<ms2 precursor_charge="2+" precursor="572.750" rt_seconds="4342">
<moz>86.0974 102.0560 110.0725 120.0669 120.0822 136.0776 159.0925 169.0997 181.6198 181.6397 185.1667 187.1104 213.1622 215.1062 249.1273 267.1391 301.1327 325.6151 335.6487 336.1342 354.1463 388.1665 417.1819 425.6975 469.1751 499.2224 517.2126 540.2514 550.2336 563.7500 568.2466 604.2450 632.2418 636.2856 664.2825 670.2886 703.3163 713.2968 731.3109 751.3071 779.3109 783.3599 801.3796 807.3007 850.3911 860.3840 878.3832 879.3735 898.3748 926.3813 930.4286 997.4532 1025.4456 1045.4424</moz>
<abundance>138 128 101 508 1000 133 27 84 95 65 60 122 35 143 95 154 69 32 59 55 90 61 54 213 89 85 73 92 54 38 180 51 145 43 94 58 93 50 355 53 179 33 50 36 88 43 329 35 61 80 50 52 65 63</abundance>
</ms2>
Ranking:
#1 VDESHYFFT [confident]
Modified residues: none
Chemical formula: C54H69N11O17
Share of listed intensity explained: 69%
Bond coverage: 6 of 8
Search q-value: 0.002
Observed mass: 1143.485 Da
Specificity: one end was not made by the enzyme
Order not fixed by the main ion series: E3-H5
Ion assignments: {"y1-H2O": 102.06, "Imm-H": 110.07, "y1": 120.07, "Imm-F": 120.08, "Imm-Y": 136.08, "a2": 187.11, "b2": 215.11, "y2-H2O": 249.13, "y2": 267.14, "internal HY": 301.13, "internal ESH-H2O": 336.13, "internal ESH": 354.15, "internal SHY": 388.17, "internal DESH": 469.18, "internal ESHY": 517.21, "a5": 540.25, "b5-H2O": 550.23, "p-H2O(2+)": 563.75, "b5": 568.25, "a6": 703.32, "b6-H2O": 713.30, "b6": 731.31, "y6-H2O": 783.36, "a7": 850.39, "b7": 878.38, "a8": 997.45, "b8": 1025.45, "y8": 1045.44}

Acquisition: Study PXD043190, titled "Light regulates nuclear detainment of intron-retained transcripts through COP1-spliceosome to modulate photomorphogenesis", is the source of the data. Biological source: Arabidopsis thaliana. The enzyme used for digestion was trypsin. Setup: Orbitrap Fusion, HCD.